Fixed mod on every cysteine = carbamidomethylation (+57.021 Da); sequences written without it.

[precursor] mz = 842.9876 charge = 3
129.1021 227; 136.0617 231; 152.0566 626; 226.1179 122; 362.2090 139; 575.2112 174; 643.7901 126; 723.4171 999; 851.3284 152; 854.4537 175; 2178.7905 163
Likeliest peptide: KNES[+79.9663]S[+79.9663]DEIS[+79.9663]DAEQMPQHTLK
Confidence in the match: 50%
Precursor neutral mass: 2525.941 Da
Assignments:
y1-H2O 129.1021
b2-NH3 226.1179
y6++ 362.2090
y6 723.4171
y7 854.4537

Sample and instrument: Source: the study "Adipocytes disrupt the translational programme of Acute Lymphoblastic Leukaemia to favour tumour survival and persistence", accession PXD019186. Sampled organism(s): Homo sapiens. Recorded for this sample: strain: Nalm-6; material: leukaemia cells isolated from co-culture; health: acute lymphoblastic leukaemia; medium: RPMI 1640 with 10% FBS; extract: phosphopeptides (TiO2 enrichment). Proteolysis was carried out with trypsin. What were the spectra measured on? Q Exactive.